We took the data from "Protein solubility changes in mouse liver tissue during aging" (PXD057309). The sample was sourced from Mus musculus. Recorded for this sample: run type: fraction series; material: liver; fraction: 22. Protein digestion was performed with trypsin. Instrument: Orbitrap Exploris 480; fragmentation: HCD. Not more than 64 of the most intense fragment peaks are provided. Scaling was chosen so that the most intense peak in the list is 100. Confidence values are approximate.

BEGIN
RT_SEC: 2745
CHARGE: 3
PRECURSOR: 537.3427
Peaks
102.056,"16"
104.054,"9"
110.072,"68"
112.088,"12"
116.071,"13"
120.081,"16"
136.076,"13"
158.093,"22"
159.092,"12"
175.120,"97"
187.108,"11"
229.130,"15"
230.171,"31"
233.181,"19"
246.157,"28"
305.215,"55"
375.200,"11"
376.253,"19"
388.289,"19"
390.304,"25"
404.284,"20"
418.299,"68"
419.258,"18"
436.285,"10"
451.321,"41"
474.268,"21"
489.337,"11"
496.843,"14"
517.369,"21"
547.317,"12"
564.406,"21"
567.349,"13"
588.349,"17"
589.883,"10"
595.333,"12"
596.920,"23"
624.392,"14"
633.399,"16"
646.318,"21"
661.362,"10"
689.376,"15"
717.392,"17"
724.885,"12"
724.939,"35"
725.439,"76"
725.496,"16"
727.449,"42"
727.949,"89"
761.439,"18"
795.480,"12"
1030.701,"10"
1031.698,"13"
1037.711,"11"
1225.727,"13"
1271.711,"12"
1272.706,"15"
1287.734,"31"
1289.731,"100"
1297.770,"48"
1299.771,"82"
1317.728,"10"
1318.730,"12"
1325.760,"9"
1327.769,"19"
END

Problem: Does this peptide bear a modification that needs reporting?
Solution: Yes, as follows: a TMTpro tag on the N-terminus and a TMTpro tag on K3.

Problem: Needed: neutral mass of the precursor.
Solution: Evaluating 3 × (m/z − 1.00728) gives 1609.006 Da.

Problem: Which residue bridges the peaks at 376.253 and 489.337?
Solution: That is a gap of 113.084, so it matches leucine or isoleucine (L/I) (residue mass 113.084).

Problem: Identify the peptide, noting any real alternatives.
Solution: (tmtpro)-ALK(tmtpro)AWSVAR - confident, 99%

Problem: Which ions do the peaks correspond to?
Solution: 112.088: Imm-R-17, 158.093: y1-17, 159.092: Imm-W, 175.120: y1, 229.130: y2-17, 246.157: y2, 305.215: whole tag, 376.253: b1, 489.337: b2, 496.843: b4^2, 589.883: b5^2, 624.392: b6-18^2, 633.399: b6^2, 689.376: y6

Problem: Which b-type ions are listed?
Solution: b1, b2, b4, b5 and b6.

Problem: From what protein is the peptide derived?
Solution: Albumin (ALB, P02769, Bos taurus), residues 233 to 241.